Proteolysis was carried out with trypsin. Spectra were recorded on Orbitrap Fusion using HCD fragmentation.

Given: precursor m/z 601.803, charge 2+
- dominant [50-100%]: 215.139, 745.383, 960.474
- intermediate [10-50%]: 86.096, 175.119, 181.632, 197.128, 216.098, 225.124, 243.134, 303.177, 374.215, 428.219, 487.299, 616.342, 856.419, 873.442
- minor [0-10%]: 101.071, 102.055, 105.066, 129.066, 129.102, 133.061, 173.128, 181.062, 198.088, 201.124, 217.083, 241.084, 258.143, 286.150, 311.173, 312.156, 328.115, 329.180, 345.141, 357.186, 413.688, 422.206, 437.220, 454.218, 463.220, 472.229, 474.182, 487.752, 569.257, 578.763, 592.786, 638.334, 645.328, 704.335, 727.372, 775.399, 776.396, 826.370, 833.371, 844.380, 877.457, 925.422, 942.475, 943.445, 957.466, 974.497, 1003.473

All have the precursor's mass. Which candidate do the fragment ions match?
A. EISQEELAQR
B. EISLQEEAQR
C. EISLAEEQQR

Final answer: A, EISQEELAQR.

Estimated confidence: almost certain
Identified fragments: imm(L/I) = 86.096, imm(Q) = 101.071, a1+ = 102.055, int IS-CO = 173.128, y1+ = 175.119, int SQ-H2O = 198.088, int IS = 201.124, a2+ = 215.139, int SQ = 216.098, b2-H2O+ = 225.124, b2+ = 243.134, y2-NH3+ = 286.150, y2+ = 303.177, int ISQ-H2O = 311.173, b3-H2O+ = 312.156, int ISQ = 329.180, int SQE = 345.141, y3-NH3+ = 357.186, y3+ = 374.215, y7-H2O++ = 428.219, y7++ = 437.220, y8-NH3++ = 472.229, int SQEE = 474.182, y4+ = 487.299, b5-H2O+ = 569.257, y5+ = 616.342, y6-H2O+ = 727.372, y6+ = 745.383, y7-NH3+ = 856.419, y7+ = 873.442, y8-NH3+ = 943.445, y8+ = 960.474